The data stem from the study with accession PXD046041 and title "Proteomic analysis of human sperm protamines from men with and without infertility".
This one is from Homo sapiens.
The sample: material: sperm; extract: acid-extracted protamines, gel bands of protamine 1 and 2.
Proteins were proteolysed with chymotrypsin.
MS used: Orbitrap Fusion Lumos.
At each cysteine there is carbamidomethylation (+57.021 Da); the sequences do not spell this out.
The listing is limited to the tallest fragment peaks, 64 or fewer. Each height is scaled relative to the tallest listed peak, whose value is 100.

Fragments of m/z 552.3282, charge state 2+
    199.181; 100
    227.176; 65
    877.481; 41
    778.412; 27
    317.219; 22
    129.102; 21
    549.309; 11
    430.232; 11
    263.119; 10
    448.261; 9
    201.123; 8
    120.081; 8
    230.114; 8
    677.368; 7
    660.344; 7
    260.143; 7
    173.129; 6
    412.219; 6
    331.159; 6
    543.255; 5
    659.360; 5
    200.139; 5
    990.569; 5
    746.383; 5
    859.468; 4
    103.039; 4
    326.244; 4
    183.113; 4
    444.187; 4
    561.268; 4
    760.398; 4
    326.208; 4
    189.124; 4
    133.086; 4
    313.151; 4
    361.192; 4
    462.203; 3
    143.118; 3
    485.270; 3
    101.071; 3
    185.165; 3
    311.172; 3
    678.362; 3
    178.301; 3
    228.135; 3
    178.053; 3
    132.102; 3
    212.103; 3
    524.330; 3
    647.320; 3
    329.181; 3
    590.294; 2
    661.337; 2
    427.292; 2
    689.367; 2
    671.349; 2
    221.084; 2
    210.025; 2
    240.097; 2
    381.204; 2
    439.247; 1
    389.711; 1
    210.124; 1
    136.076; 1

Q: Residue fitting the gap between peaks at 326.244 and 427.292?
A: Observed difference: 101.048. Matching residue: threonine (T). Residue mass: 101.048.

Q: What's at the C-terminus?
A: Residue: leucine or isoleucine (L/I).

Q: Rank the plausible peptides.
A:
- LIVTQTMKGL | 99%

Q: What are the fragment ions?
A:
| m/z | ion |
|---|---|
| 199.181 | a2 |
| 227.176 | b2 |
| 877.481 | y8 |
| 778.412 | y7 |
| 317.219 | y3 |
| 549.309 | y5 |
| 430.232 | internal VTQT |
| 448.261 | y4 |
| 201.123 | internal VT |
| 230.114 | internal TQ |
| 677.368 | y6 |
| 660.344 | y6-NH3 |
| 260.143 | internal MK |
| 173.129 | internal VT-CO |
| 331.159 | internal TQT |
| 659.360 | y6-H2O |
| 990.569 | y9 |
| 859.468 | y8-H2O |
| 326.244 | b3 |
| 183.113 | internal VT-H2O |
| 760.398 | y7-H2O |
| 189.124 | y2 |
| 313.151 | internal TQT-H2O |
| 361.192 | internal TMK |
| 462.203 | internal TQTM |
| 101.071 | imm. Q |
| 311.172 | internal VTQ-H2O |
| 132.102 | y1 |
| 212.103 | internal TQ-H2O |
| 329.181 | internal VTQ |
| 427.292 | b4 |
| 439.247 | y8^2+ |
| 389.711 | y7^2+ |

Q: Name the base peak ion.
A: The peak at m/z 199.181 is a2: the first 2 residues (LI), charge 1+, minus CO.